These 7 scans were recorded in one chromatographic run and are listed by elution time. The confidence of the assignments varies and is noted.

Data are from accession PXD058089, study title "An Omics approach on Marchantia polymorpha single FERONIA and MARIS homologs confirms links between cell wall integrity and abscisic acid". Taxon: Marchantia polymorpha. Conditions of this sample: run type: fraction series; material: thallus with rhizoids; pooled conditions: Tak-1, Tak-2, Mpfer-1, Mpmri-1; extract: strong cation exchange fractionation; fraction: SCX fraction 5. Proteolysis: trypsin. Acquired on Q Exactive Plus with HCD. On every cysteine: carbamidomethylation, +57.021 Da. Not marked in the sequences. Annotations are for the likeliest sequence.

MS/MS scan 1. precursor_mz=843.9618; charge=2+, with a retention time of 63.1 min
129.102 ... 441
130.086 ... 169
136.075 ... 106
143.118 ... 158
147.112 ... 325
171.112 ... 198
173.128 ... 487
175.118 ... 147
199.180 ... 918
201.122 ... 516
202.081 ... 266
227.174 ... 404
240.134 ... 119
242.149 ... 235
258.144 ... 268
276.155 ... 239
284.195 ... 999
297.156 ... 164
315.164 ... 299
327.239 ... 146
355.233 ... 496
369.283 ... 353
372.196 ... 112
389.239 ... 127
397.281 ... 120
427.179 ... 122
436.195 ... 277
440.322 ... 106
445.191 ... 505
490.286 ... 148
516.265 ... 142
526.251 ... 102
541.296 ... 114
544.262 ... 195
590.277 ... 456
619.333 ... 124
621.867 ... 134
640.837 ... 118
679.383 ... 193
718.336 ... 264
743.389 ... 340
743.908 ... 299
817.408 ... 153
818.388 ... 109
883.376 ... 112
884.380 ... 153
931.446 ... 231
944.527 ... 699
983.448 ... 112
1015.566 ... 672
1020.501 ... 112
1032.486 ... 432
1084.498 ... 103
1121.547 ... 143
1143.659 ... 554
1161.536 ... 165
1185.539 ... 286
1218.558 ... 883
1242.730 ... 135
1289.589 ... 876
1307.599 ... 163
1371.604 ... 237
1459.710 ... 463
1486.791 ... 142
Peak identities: y1-H2O+ at 129.102, y1-NH3+ at 130.086, y1+ at 147.112, a2+ at 173.128, b2+ at 201.122, y2-H2O+ at 258.144, y2+ at 276.155, b7++ at 372.196, y3+ at 389.239, b4-H2O+ at 427.179, b4+ at 445.191, y4+ at 490.286, a5+ at 516.265, b5-H2O+ at 526.251, b5+ at 544.262, y5+ at 619.333, y11++ at 621.867, b12-H2O++ at 640.837, y12++ at 679.383, b7+ at 743.389, y13++ at 743.908, y8+ at 944.527, y9+ at 1015.566, y10+ at 1143.659, y11+ at 1242.730, y13+ at 1486.791
Candidate peptides:
1) TVEDVKAP(+15.99)VIETIEK, 0.70
Neutral mass: 1685.909 Da

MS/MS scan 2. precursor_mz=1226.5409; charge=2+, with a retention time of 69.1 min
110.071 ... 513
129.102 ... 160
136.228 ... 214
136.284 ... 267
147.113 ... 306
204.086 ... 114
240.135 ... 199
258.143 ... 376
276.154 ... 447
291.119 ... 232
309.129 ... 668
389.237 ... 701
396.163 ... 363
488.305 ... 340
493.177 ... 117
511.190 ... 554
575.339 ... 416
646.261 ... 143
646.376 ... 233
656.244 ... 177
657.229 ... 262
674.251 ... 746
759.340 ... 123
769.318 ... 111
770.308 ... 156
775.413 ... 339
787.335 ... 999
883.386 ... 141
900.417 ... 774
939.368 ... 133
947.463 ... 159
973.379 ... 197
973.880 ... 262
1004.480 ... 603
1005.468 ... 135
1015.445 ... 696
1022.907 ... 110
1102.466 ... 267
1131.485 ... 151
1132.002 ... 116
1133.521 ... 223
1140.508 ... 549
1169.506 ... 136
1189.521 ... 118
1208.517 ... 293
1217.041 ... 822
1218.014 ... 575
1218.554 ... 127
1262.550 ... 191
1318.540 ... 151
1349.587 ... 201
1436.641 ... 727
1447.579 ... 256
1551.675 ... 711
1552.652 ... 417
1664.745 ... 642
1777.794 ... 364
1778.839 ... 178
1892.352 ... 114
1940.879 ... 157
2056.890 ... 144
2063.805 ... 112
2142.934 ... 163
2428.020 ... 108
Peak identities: Imm-H at 110.071, y1-H2O+ at 129.102, y1+ at 147.113, y2-H2O+ at 258.143, y2+ at 276.154, b3-H2O+ at 291.119, b3+ at 309.129, y3+ at 389.237, b4+ at 396.163, y4+ at 488.305, b5-H2O+ at 493.177, b5+ at 511.190, y5+ at 575.339, y6+ at 646.376, b6-H2O+ at 656.244, b6-NH3+ at 657.229, b6+ at 674.251, a7+ at 759.340, b7-H2O+ at 769.318, b7-NH3+ at 770.308, y7+ at 775.413, b7+ at 787.335, b8-NH3+ at 883.386, b8+ at 900.417, y9+ at 947.463, b19-H2O++ at 973.379, b19-NH3++ at 973.880, y10+ at 1004.480, b9+ at 1015.445, b20-H2O++ at 1022.907, b10+ at 1102.466, y21-H2O++ at 1131.485, y21-NH3++ at 1132.002, y11+ at 1133.521, y21++ at 1140.508, b11+ at 1189.521, precursor-H2O++ at 1217.041, y12+ at 1262.550, b12+ at 1318.540, y13+ at 1349.587, y14+ at 1436.641, b13+ at 1447.579, y15+ at 1551.675, y16+ at 1664.745, y18+ at 1940.879, y20+ at 2142.934
Candidate peptides:
1) NGHSDYLLDSSEEGGDEASVIEK with an M+1 precursor, 0.99
Elemental formula: C101H155N27O44
Theoretical neutral mass: 2450.0721 Da
Backbone bonds with an ion: 20 of 22
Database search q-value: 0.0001
Neutral mass: 2451.067 Da (M+1 peak)
Order not shown by the fragments: N1-G2, G15-D16

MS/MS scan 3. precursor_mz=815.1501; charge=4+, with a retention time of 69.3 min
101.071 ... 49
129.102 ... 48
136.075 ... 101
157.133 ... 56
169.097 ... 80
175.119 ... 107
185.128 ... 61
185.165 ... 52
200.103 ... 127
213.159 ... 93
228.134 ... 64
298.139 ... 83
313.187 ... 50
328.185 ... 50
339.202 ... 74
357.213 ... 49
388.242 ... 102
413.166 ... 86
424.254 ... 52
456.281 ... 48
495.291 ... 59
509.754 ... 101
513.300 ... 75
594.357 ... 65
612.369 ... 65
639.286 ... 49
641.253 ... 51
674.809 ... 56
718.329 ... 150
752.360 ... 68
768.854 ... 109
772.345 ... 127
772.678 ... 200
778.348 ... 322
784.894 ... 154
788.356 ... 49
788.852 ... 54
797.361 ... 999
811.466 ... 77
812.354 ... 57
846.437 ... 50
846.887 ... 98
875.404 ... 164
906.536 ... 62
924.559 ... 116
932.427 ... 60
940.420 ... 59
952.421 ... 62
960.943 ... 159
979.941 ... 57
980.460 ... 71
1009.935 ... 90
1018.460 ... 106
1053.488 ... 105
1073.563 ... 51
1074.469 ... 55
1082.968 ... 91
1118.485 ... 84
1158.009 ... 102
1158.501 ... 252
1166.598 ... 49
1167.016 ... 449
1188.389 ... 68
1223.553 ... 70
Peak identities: Imm-Q at 101.071, a2+ at 157.133, internal-PA at 169.097, y1+ at 175.119, b2+ at 185.128, internal-AQ at 200.103, internal-AVG at 228.134, internal-PAE at 298.139, internal-AQL at 313.187, b4-H2O+ at 339.202, b4+ at 357.213, y3+ at 388.242, internal-PAED at 413.166, b5+ at 456.281, b6-H2O+ at 495.291, y10++ at 509.754, b6+ at 513.300, b7-H2O+ at 594.357, b7+ at 612.369, y13++ at 639.286, y14++ at 674.809, y15++ at 718.329, y16++ at 768.854, y25+++ at 778.348, y17-H2O++ at 788.356, y17-NH3++ at 788.852, y17++ at 797.361, b9+ at 811.466, y18++ at 846.887, y19++ at 875.404, b10-H2O+ at 906.536, b10+ at 924.559, y20++ at 932.427, y21-NH3++ at 952.421, y21++ at 960.943, y22-NH3++ at 1009.935, y22++ at 1018.460, y23-NH3++ at 1074.469, y23++ at 1082.968, y24++ at 1118.485, y25-H2O++ at 1158.009, y25-NH3++ at 1158.501, y25++ at 1167.016, y26++ at 1223.553
Candidate peptides:
1) LATAVGVAQLPAEDGNGVGTSASGDAAQGSTDGRR with an M+1 precursor, 0.99
Elemental formula: C131H218N44O53
Theoretical neutral mass: 3255.5716 Da
Backbone bonds with an ion: 22 of 34
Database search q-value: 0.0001
Neutral mass: 3256.571 Da (M+1 peak)
Order not shown by the fragments: L1-A2, T3-A4, A8-Q9, S23-D25, A26-D32, G33-R34

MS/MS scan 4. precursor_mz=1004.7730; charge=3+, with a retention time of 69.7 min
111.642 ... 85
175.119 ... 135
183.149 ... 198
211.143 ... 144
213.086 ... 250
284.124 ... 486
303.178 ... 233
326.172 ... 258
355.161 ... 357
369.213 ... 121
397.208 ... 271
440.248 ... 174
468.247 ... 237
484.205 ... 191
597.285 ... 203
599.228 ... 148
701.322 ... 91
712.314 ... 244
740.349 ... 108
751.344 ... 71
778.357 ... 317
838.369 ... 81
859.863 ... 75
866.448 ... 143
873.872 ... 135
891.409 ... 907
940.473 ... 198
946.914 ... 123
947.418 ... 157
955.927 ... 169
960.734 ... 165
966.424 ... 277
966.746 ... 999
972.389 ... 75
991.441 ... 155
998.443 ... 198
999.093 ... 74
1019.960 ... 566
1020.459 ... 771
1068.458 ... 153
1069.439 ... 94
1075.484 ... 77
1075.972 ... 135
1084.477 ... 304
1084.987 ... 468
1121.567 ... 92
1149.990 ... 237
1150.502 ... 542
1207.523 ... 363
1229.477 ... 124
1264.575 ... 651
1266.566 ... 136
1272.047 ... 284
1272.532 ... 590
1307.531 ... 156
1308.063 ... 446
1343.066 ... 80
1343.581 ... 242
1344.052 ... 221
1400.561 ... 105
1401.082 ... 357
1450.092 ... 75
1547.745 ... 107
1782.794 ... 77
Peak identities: y1+ at 175.119, a2+ at 183.149, b2+ at 211.143, internal-PD at 213.086, internal-PDA at 284.124, y2+ at 303.178, b3+ at 326.172, internal-PDAA at 355.161, a4+ at 369.213, b4+ at 397.208, a5+ at 440.248, b5+ at 468.247, y8++ at 484.205, b6+ at 597.285, internal-PDAAED at 599.228, y12++ at 701.322, b7+ at 712.314, y6+ at 751.344, y14++ at 778.357, y7+ at 838.369, b17++ at 873.872, y16++ at 891.409, y17-H2O++ at 946.914, y17-NH3++ at 947.418, y17++ at 955.927, b9+ at 972.389, y18++ at 991.441, precursor-NH3+++ at 998.443, y19++ at 1019.960, y19++ isotope at 1020.459, y9+ at 1068.458, y20-H2O++ at 1075.484, y20-NH3++ at 1075.972, y20++ at 1084.477, y20++ isotope at 1084.987, y21++ at 1149.990, y10-NH3+ at 1150.502, y22++ at 1207.523, b12+ at 1229.477, y11+ at 1264.575, y23++ at 1272.047, y24++ at 1307.531, y25++ at 1343.066, y26++ at 1400.561
Candidate peptides:
1) LPDAAEDMEGAEPEGPHPVTESSMTEQR with an M+2 precursor, 0.99
Elemental formula: C123H192N34O50S2
Theoretical neutral mass: 3009.2968 Da
Backbone bonds with an ion: 20 of 27
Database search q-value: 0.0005
Neutral mass: 3011.297 Da (M+2 peak)
Order not shown by the fragments: L1-P2, P13-E14, G15-P16, P18-V19, S23-E26

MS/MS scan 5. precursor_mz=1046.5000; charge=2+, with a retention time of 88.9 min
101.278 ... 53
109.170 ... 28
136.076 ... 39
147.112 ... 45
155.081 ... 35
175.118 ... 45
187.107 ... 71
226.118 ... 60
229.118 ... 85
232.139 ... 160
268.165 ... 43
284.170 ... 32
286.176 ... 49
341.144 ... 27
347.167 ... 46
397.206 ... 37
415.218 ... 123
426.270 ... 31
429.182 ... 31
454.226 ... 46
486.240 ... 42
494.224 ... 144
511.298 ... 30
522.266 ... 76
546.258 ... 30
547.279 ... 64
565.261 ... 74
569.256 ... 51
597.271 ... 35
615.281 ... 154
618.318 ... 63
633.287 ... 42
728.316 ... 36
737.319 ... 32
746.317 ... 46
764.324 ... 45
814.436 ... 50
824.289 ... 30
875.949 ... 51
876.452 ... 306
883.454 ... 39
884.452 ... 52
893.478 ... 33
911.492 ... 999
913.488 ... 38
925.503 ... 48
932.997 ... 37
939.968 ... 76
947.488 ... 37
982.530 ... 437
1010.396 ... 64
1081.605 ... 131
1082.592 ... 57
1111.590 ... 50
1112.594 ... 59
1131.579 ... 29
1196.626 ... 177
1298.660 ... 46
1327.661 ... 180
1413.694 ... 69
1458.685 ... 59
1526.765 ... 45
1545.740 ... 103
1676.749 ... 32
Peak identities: y1+ at 175.118, b2+ at 187.107, internal-VE at 229.118, y2+ at 232.139, b3-H2O+ at 268.165, b3+ at 286.176, y3+ at 347.167, b4-H2O+ at 397.206, b4+ at 415.218, b5+ at 546.258, y5+ at 547.279, b6-H2O+ at 615.281, y6+ at 618.318, b6+ at 633.287, b7-H2O+ at 746.317, b7+ at 764.324, y8+ at 814.436, y9-H2O+ at 893.478, y9+ at 911.492, y10+ at 982.530, b9+ at 1010.396, y11+ at 1081.605, y12+ at 1196.626, y13+ at 1327.661, y14+ at 1458.685, y15+ at 1545.740
Candidate peptides:
1) SVVEMSMMDVAPPVASLDGR with an M+1 precursor, 0.99
Elemental formula: C87H147N23O30S3
Theoretical neutral mass: 2089.9846 Da
Backbone bonds with an ion: 16 of 19
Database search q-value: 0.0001
Neutral mass: 2090.985 Da (M+1 peak)
Order not shown by the fragments: S1-V2, P13-V14, S16-L17

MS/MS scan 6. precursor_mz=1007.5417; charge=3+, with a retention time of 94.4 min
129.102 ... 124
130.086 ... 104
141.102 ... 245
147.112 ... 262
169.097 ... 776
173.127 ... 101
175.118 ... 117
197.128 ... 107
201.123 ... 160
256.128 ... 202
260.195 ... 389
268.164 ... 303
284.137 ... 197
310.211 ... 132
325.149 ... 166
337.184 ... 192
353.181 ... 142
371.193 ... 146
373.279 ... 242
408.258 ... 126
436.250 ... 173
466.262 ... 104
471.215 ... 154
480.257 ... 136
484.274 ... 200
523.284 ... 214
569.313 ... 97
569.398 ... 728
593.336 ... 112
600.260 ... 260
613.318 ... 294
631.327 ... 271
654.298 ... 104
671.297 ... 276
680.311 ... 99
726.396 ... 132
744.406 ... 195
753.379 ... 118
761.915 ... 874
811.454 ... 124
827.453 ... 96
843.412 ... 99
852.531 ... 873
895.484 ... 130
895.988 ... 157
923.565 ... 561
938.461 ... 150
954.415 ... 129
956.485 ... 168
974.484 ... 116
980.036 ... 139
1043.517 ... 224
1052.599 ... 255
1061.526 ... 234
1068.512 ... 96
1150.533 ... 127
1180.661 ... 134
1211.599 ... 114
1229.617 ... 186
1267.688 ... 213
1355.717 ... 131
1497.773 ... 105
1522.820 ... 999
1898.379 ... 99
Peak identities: y1-H2O+ at 129.102, y1-NH3+ at 130.086, internal-PA-CO at 141.102, y1+ at 147.112, internal-PA at 169.097, a2+ at 173.127, internal-VP at 197.128, b2+ at 201.123, internal-SPA at 256.128, y2+ at 260.195, internal-PAV at 268.164, internal-PW at 284.137, internal-PVI at 310.211, internal-PAPA at 337.184, internal-SPAP at 353.181, b4-H2O+ at 371.193, y3+ at 373.279, internal-PAPAV at 436.250, internal-PASSQ at 471.215, internal-PWPV at 480.257, b5-H2O+ at 484.274, internal-PAVPAS at 523.284, y5+ at 569.398, internal-PWPVI at 593.336, internal-PASSQE at 600.260, b6-H2O+ at 613.318, b6+ at 631.327, b7-H2O+ at 726.396, b7+ at 744.406, y14++ at 761.915, y15++ at 811.454, b8-H2O+ at 827.453, y7+ at 852.531, y17++ at 895.484, y17++ isotope at 895.988, y8+ at 923.565, b9-H2O+ at 956.485, b9+ at 974.484, b10-H2O+ at 1043.517, y9+ at 1052.599, b10+ at 1061.526, y10+ at 1180.661, b12-H2O+ at 1211.599, b12+ at 1229.617, y11+ at 1267.688, y14+ at 1522.820
Candidate peptides:
1) SLTSLELTESPAPAVPASSQEAPWPVILK with an M+2 precursor, 0.99
Elemental formula: C137H220N32O44
Theoretical neutral mass: 3017.5961 Da
Backbone bonds with an ion: 17 of 28
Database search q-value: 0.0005
Neutral mass: 3019.603 Da (M+2 peak)
Order not shown by the fragments: S1-L2, T3-E6, T8-E9, P11-A12, P13-A14, P16-S18, P23-W24, P25-V26

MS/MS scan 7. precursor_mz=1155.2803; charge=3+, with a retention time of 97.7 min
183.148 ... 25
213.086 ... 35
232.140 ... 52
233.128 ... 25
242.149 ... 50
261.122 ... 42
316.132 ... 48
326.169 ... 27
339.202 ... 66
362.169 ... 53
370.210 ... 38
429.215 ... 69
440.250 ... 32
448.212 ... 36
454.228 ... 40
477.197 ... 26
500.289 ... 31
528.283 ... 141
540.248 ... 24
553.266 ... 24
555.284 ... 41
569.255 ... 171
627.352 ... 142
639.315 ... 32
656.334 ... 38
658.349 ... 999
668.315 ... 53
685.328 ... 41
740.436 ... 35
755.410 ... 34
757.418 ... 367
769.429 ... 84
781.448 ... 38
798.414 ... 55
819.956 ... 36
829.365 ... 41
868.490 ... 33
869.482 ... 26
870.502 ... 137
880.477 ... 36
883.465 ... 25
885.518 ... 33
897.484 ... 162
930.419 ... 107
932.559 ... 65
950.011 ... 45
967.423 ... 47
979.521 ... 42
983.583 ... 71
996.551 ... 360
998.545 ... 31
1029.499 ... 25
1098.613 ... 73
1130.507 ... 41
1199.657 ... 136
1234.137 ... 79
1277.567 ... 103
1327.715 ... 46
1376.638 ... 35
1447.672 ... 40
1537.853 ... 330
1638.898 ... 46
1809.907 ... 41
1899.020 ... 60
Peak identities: internal-PD at 213.086, y2+ at 232.140, internal-PY-CO at 233.128, b2+ at 242.149, internal-PY at 261.122, internal-PAM(+15.99) at 316.132, internal-PDI at 326.169, internal-PLQ at 339.202, internal-PYT at 362.169, b3+ at 370.210, internal-PAM(+15.99)L at 429.215, internal-TPLQ at 440.250, y4+ at 448.212, internal-PDIQ at 454.228, internal-DPYT at 477.197, internal-PAM(+15.99)LV at 528.283, internal-PDIQD at 569.255, internal-PAM(+15.99)LVV at 627.352, y6+ at 658.349, b6+ at 685.328, y7+ at 757.418, y14++ at 769.429, b7+ at 798.414, y15++ at 819.956, y8+ at 870.502, b8+ at 897.484, b9-CH4SO+ at 932.559, y17++ at 950.011, b9-NH3+ at 979.521, y9+ at 983.583, b9+ at 996.551, y10+ at 1098.613, y11+ at 1199.657, y22++ at 1234.137, y12+ at 1327.715, y14+ at 1537.853, y15+ at 1638.898, y17+ at 1899.020
Candidate peptides:
1) LQQPAM(+15.99)LVVPDIQDPYTPLQTDLIVPLSEGR with an M+1 precursor, 0.98
Elemental formula: C155H252N38O49S
Theoretical neutral mass: 3461.8116 Da
Backbone bonds with an ion: 18 of 30
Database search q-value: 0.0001
Neutral mass: 3462.819 Da (M+1 peak)
Order not shown by the fragments: L1-Q2, P4-M6, P10-D14, P15-Y16, P18-L19, P26-L27, S28-E29, G30-R31